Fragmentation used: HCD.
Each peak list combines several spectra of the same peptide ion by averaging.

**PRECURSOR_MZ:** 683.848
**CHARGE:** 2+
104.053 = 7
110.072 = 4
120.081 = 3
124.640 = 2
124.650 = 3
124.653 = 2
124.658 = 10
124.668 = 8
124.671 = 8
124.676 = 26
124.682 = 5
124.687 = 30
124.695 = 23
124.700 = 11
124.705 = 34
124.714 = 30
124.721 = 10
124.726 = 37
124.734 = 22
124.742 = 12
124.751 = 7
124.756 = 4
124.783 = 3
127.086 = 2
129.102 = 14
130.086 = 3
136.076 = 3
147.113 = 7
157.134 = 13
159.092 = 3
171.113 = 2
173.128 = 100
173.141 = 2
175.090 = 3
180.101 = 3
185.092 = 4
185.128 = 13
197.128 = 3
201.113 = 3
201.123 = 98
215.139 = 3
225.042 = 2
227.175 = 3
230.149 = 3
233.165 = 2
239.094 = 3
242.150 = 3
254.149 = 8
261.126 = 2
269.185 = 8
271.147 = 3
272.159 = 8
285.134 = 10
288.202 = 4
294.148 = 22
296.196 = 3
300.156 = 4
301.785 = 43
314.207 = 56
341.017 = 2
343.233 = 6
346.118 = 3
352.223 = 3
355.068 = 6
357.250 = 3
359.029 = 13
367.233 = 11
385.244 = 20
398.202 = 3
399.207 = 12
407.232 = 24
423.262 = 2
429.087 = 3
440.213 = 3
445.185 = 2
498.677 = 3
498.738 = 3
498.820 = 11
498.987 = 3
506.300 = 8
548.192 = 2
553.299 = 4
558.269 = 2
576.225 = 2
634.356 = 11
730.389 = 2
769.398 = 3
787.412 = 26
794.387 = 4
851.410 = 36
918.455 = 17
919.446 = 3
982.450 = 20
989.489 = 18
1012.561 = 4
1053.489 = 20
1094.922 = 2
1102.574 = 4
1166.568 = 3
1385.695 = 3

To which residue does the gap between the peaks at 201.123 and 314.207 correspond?
The match is leucine or isoleucine (L/I): gap 113.084, residue mass 113.084.

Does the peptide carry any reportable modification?
Yes, list carbamidomethylation on C7 and oxidation on M12.

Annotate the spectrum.
104.05 -> immonium M, 129.10 -> y(1)-H2O, 130.09 -> y(1)-NH3, 147.11 -> y(1), 157.13 -> int(LA-CO), 171.11 -> int(AV), 173.13 -> a(2), 185.13 -> int(LA), 201.12 -> b(2), 227.18 -> int(LL), 230.15 -> y(2)-CH4SO, 261.13 -> int(LM[+15.9949]), 294.15 -> y(2), 296.20 -> b(3)-H2O, 314.21 -> b(3), 343.23 -> y(3)-CH4SO, 346.12 -> int(GC[+57.0215]GA), 357.25 -> a(4), 367.23 -> b(4)-H2O, 385.24 -> b(4), 407.23 -> y(3), 506.30 -> y(4), 634.36 -> y(6), 730.39 -> y(7)-CH4SO, 787.41 -> y(8)-CH4SO, 794.39 -> y(7), 851.41 -> y(8), 918.46 -> y(9)-CH4SO, 919.45 -> y(9)-CH4SO iso1, 982.45 -> y(9), 989.49 -> y(10)-CH4SO, 1053.49 -> y(10), 1102.57 -> y(11)-CH4SO, 1166.57 -> y(11)

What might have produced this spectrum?
SLLAMGC[+57.0215]GAVLM[+15.9949]K
Match probability: 99%
Runners-up: n/a

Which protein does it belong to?
Hydroxymethylpyrimidine/phosphomethylpyrimidine kinase (thiD, P76422), residues 164 to 176.